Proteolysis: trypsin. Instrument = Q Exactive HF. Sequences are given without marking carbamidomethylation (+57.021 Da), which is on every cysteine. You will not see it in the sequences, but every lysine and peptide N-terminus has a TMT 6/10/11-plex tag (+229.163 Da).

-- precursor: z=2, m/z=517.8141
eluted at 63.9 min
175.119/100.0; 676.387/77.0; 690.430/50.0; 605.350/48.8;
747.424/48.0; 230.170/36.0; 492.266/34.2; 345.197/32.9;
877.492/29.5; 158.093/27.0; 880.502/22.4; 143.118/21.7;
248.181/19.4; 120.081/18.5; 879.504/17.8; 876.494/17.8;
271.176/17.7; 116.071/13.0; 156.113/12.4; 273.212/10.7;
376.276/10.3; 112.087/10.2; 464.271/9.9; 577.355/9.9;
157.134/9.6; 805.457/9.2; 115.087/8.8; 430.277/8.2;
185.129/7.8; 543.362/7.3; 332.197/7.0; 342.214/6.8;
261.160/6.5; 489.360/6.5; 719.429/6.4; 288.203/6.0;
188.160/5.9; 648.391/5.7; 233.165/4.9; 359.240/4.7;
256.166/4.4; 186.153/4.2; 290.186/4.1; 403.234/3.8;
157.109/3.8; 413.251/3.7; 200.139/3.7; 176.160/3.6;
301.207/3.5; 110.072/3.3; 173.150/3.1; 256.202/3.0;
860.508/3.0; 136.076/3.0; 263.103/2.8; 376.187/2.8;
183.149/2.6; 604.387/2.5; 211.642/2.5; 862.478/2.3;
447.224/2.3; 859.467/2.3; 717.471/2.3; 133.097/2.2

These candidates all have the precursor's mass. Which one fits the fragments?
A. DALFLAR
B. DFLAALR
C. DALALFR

DFLAALR, option B. The counts of b and y ions that match are 6 for A, 12 for B and 4 for C.

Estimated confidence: 0.99
Peak annotations: 112.087 [Imm-R-NH3], 120.081 [Imm-F], 157.109 [y1-H2O], 157.134 [internal-LA-CO], 158.093 [y1-NH3], 175.119 [y1], 185.129 [internal-LA], 230.170 [intact tag], 233.165 [internal-FL-CO], 256.166 [internal-LAA], 261.160 [internal-FL], 271.176 [y2-NH3], 288.203 [y2], 332.197 [internal-FLA], 342.214 [y3-NH3], 345.197 [b1], 359.240 [y3], 403.234 [internal-FLAA], 413.251 [y4-NH3], 430.277 [y4], 464.271 [a2], 492.266 [b2], 543.362 [y5], 577.355 [a3], 605.350 [b3], 648.391 [a4], 676.387 [b4], 690.430 [y6], 719.429 [a5], 747.424 [b5], 860.508 [b6]